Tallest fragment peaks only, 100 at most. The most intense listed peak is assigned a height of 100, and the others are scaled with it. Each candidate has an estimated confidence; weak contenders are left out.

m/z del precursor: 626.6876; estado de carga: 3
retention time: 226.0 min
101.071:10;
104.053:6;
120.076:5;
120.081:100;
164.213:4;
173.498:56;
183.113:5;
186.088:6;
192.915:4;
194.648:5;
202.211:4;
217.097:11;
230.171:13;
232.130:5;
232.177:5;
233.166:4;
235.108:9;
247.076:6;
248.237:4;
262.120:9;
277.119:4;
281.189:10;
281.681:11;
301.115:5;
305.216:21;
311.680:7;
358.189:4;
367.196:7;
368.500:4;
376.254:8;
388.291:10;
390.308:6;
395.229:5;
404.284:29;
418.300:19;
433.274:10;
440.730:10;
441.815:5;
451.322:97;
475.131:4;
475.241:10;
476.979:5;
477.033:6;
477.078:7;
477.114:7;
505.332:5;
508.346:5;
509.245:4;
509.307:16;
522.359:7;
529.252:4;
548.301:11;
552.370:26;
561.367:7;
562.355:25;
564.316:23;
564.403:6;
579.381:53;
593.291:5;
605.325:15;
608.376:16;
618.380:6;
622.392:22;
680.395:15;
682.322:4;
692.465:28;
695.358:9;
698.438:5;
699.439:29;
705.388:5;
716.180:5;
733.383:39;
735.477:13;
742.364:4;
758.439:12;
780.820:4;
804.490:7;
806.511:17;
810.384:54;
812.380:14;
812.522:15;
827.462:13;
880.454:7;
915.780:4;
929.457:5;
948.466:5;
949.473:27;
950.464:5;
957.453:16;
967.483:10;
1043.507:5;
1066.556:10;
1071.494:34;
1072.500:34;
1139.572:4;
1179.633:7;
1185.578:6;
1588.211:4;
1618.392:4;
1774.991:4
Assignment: [TMTpro]-QDGQFSVLFTK[TMTpro]
Probability: 90%
Mods: a TMTpro tag on the N-terminus and a TMTpro tag on K11 | Theoretical neutral mass: 1877.0544 Da | Share of listed intensity explained: 34% | Bonds covered: 10 of 10 | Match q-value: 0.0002 | Protein match: Alpha-2-HS-glycoprotein (AHSG, P12763) | Location: 121-131
Peak assignments: immonium Q at 101.071, immonium F at 120.081, DGQ internal at 301.115, whole tag at 305.216, b1 at 433.274, y1 at 451.322, b2 at 548.301, y2 at 552.370, b3 at 605.325, y3 at 699.439, a4 at 705.388, b4 at 733.383, y4 at 812.522, b5 at 880.454, b6-H2O at 949.473, b6-NH3 at 950.464, b6 at 967.483, b7 at 1066.556, b8 at 1179.633

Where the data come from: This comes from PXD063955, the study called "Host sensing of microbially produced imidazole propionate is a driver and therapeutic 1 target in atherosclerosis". Origin (species): Mus musculus. The digest was prepared with trypsin. Setup: Orbitrap Fusion, HCD.